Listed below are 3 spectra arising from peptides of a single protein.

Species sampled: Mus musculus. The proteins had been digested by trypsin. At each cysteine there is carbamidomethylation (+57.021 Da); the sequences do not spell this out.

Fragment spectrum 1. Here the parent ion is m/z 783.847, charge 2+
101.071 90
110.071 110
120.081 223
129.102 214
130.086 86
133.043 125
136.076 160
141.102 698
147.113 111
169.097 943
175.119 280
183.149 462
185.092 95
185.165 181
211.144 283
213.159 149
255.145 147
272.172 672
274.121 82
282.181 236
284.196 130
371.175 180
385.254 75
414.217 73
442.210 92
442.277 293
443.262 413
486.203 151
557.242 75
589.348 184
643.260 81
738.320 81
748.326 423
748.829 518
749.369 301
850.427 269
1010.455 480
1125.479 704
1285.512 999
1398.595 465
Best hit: APLCDCTCFGLPR - very high
Peaks accounted for: F immonium 120.081; C(cam) immonium 133.043; a2 141.102; b2 169.097; y1 175.119; internal PL-CO 183.149; internal PL 211.144; y2-NH3 255.145; y2 272.172; internal LC 274.121; b3 282.181; internal PLC 371.175; y3 385.254; a4 414.217; b4 442.210; y4 442.277; internal PLCD 486.203; b5 557.242; y5 589.348; y10++ 643.260; y12++ 748.326; y12++ 13C 748.829; y6 749.369; y7 850.427; y8 1010.455; y9 1125.479; y10 1285.512; y11 1398.595

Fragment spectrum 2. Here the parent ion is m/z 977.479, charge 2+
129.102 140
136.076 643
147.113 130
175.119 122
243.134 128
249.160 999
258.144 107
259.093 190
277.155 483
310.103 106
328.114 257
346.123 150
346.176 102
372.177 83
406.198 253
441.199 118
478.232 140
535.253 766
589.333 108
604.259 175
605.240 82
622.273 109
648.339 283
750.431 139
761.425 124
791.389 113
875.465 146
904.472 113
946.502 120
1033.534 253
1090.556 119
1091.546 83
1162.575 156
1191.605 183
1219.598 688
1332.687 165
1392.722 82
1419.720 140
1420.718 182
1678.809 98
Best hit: YIEESIGESANLLGAMEK - very high
Peaks accounted for: y1-H2O 129.102; Y immonium 136.076; y1 147.113; internal IE 243.134; a2 249.160; y2-H2O 258.144; internal EE 259.093; b2 277.155; internal EES-H2O 328.114; internal EES 346.123; internal IEE 372.177; b3 406.198; y4 478.232; y5 535.253; b5-H2O 604.259; b5 622.273; y6 648.339; y7 761.425; y8 875.465; y9 946.502; y10 1033.534; y11 1162.575; y12 1219.598; y13 1332.687; b16 1678.809

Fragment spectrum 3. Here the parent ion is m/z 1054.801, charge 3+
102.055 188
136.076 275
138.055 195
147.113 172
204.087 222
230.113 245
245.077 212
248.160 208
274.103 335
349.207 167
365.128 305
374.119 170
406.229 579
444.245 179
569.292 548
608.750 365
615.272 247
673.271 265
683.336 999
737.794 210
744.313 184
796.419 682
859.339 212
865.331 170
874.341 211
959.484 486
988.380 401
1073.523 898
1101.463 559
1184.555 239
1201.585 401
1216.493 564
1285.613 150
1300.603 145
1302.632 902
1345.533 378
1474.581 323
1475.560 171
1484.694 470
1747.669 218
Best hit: CGFIHEDELDEETGDITQNYINYGTTK - very high
Peaks accounted for: E immonium 102.055; Y immonium 136.076; y1 147.113; internal TQ 230.113; internal ED 245.077; y2 248.160; internal TGD 274.103; y3 349.207; b3 365.128; internal EDE 374.119; y4 406.229; y5 569.292; b10++ 608.750; b5 615.272; b11++ 673.271; y6 683.336; b12++ 737.794; b6 744.313; y7 796.419; b7 859.339; b15-H2O++ 865.331; b15++ 874.341; y8 959.484; b8 988.380; y9 1073.523; b9 1101.463; y10-NH3 1184.555; y10 1201.585; b10 1216.493; y11-NH3 1285.613; y11 1302.632; b11 1345.533; b12 1474.581; b15 1747.669

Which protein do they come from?
Vesicular glutamate transporter 2 (Slc17a6, Q8BLE7).

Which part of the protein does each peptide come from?
APLCDCTCFGLPR (57-69), YIEESIGESANLLGAMEK (281-298), CGFIHEDELDEETGDITQNYINYGTTK (516-542).

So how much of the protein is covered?
Of the 582 residues in the protein, the peptides cover 58, or 10%.